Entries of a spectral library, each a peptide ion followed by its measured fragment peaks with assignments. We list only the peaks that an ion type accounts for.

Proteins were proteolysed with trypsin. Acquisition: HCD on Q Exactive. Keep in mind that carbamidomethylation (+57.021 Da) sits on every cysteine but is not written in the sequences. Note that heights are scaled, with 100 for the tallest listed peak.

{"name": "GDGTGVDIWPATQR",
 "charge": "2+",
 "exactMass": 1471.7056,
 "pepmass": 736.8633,
 "peak_list": {"129.102": [17, "internal GV-CO"], "131.082": [3, "internal GT-CO"], "157.097": [4, "internal GV"], "159.076": [4, "internal GT"], "173.056": [3, "b2"], "175.119": [14, "y1"], "230.077": [6, "b3"], "272.124": [4, "internal GVD"], "303.177": [3, "y2"], "313.114": [6, "b4-H2O"], "315.167": [4, "internal GTGV"], "331.125": [7, "b4"], "370.136": [9, "b5-H2O"], "388.147": [5, "b5"], "404.227": [5, "y3"], "459.218": [7, "a6"], "469.203": [14, "b6-H2O"], "475.261": [5, "y4"], "487.213": [5, "b6"], "555.288": [7, "y5-NH3"], "572.315": [100, "y5"], "584.232": [7, "b7-H2O"], "602.237": [5, "b7"], "697.317": [9, "b8-H2O"], "715.326": [5, "b8"], "758.395": [68, "y6"], "871.480": [25, "y7"], "883.394": [4, "b9-H2O"], "901.408": [5, "b9"], "986.506": [61, "y8"], "1067.571": [3, "y9-H2O"], "1085.570": [10, "y9"], "1142.598": [24, "y10"]}}
Confidence in the match: 99%

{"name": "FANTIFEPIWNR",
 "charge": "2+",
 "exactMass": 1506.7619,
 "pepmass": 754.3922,
 "peak_list": {"120.081": [35, "immonium F"], "159.092": [4, "immonium W"], "175.119": [17, "y1"], "183.149": [8, "internal PI-CO"], "186.087": [5, "internal AN"], "187.144": [4, "internal TI-CO"], "188.103": [4, "internal NT-CO"], "191.118": [10, "a2"], "197.128": [4, "internal TI-H2O"], "198.088": [6, "internal NT-H2O"], "211.144": [5, "internal PI"], "215.138": [4, "internal TI"], "216.098": [11, "internal NT"], "219.114": [12, "b2"], "269.124": [5, "internal ANT-H2O"], "287.135": [5, "internal ANT"], "289.162": [4, "y2"], "311.172": [7, "internal NTI-H2O"], "329.182": [8, "internal NTI"], "333.157": [11, "b3"], "416.193": [22, "b4-H2O"], "434.200": [13, "b4"], "475.244": [9, "y3"], "529.276": [11, "b5-H2O"], "530.268": [6, "b5-NH3"], "547.285": [4, "b5"], "668.347": [6, "y5-NH3"], "685.378": [49, "y5"], "814.421": [21, "y6"], "961.488": [100, "y7"], "1074.571": [22, "y8"], "1175.623": [11, "y9"], "1289.661": [7, "y10"]}}
Confidence in the match: 99%

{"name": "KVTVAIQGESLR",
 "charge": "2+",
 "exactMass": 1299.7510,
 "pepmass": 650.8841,
 "peak_list": {"101.072": [10, "immonium Q"], "101.108": [15, "a1"], "158.092": [9, "y1-NH3"], "175.119": [45, "y1"], "210.160": [5, "b2-H2O"], "211.144": [8, "b2-NH3"], "228.170": [24, "b2"], "288.204": [8, "y2"], "299.171": [9, "internal IQG"], "329.219": [9, "b3"], "375.235": [8, "y3"], "400.291": [6, "a4"], "428.288": [11, "b4"], "428.729": [9, "y8-NH3++"], "499.320": [7, "b5"], "561.301": [22, "y5"], "584.413": [6, "a6"], "612.407": [8, "b6"], "642.368": [10, "p-NH3++"], "689.357": [30, "y6"], "802.441": [36, "y7"], "856.452": [39, "y8-NH3"], "873.478": [73, "y8"], "972.550": [29, "y9"], "1073.595": [100, "y10"], "1172.665": [25, "y11"]}}
Confidence in the match: 99%